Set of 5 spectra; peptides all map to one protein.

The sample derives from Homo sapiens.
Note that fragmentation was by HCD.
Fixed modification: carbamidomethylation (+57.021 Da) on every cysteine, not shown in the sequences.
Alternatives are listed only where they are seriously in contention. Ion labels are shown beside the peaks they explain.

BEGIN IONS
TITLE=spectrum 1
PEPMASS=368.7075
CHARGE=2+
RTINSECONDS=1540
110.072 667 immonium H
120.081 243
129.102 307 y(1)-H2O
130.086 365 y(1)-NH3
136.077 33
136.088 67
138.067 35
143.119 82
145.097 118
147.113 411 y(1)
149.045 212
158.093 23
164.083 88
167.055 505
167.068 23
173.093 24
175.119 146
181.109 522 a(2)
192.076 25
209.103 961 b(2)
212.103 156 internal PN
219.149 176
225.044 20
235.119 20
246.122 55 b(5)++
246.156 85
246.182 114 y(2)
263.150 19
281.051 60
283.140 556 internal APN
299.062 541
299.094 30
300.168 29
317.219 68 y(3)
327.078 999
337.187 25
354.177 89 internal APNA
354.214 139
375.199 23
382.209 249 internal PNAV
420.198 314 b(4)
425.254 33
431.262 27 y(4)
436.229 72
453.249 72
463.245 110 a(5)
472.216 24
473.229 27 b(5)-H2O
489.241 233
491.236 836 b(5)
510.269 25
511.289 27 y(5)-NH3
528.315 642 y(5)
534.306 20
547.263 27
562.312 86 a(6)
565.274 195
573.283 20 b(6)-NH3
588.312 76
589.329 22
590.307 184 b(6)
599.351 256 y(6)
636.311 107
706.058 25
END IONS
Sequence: HAPNAVK
Estimated confidence: very high, 99%

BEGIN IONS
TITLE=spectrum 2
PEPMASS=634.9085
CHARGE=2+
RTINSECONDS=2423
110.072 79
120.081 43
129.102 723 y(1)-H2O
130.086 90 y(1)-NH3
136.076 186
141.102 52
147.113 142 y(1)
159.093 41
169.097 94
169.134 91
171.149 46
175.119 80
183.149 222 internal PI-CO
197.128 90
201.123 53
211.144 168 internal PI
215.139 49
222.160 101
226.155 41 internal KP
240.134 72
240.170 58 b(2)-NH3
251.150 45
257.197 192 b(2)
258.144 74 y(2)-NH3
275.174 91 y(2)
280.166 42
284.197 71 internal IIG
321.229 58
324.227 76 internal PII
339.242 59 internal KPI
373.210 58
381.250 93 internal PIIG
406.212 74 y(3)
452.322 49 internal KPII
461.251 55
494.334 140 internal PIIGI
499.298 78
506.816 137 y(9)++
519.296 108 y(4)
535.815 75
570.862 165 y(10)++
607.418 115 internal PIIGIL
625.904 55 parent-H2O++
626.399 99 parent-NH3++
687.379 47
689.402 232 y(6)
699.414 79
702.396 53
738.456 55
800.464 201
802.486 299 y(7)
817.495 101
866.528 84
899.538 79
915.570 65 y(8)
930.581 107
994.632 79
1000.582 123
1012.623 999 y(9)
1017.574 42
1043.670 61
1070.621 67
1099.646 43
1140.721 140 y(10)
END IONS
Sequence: KKPIIGILMQK
Estimated confidence: very high, 99%

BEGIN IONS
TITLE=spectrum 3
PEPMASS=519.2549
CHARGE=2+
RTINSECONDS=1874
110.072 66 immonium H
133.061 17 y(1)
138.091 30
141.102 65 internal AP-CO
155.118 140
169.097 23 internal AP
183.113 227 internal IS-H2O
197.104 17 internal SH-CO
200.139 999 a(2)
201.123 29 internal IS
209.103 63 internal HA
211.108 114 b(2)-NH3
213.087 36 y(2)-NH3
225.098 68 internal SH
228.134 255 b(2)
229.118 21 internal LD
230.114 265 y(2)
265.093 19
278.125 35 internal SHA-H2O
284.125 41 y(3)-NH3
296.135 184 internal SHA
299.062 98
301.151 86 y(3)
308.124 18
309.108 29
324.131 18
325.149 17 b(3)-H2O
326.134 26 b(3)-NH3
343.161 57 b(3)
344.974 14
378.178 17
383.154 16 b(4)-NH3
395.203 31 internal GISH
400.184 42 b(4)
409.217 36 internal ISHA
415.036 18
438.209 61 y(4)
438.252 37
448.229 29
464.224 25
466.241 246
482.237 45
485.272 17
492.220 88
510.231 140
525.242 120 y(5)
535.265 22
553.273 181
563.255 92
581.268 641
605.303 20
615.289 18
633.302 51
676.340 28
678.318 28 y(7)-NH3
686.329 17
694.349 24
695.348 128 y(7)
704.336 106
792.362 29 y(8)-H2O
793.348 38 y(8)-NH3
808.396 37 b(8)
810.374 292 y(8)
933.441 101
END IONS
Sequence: NLDGISHAPN
Estimated confidence: very high, 99%

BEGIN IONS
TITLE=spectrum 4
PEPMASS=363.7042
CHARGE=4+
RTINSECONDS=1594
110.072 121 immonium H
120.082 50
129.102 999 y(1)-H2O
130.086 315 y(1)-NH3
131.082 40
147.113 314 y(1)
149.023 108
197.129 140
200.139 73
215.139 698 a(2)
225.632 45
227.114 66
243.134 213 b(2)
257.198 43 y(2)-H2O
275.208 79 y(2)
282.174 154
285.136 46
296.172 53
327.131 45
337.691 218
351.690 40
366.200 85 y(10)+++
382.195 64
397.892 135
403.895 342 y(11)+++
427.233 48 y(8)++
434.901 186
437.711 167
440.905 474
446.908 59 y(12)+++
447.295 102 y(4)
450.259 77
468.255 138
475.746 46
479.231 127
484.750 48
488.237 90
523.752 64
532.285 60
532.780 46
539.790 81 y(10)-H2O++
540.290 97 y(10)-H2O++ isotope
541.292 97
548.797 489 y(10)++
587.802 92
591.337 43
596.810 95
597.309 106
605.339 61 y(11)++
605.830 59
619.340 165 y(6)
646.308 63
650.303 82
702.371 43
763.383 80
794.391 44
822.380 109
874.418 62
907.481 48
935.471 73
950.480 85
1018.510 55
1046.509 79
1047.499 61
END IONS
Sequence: LELSRPHGDTAKK
Estimated confidence: very high, 99%

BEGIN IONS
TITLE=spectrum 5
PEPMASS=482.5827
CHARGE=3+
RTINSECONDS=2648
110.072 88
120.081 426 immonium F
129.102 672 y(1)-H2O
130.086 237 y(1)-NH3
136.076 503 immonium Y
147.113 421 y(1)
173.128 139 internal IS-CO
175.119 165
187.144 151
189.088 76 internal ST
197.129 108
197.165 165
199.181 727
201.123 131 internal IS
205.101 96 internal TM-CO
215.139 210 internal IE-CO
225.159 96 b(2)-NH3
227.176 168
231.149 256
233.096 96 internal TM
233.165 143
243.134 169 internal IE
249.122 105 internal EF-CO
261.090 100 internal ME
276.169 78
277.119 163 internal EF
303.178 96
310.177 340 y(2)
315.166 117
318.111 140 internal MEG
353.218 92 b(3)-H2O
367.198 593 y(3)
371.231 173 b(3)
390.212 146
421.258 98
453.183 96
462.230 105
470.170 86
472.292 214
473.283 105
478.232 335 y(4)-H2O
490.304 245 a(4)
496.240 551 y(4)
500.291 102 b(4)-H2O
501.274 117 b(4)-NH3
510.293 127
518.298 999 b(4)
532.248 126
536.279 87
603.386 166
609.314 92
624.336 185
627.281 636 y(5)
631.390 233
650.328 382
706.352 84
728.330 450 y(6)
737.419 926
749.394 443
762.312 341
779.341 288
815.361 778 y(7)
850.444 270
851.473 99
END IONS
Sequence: KIEFISTMEGYK
Estimated confidence: very high, 99%

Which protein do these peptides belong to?
Gamma-glutamyl hydrolase (GGH, Q92820).

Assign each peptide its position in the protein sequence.
LELSRPHGDTAKK (21-33), KKPIIGILMQK (32-42), KIEFISTMEGYK (224-235), NLDGISHAPN (254-263), HAPNAVK (260-266).

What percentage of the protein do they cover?
In residues: 47 of 318, or 15%.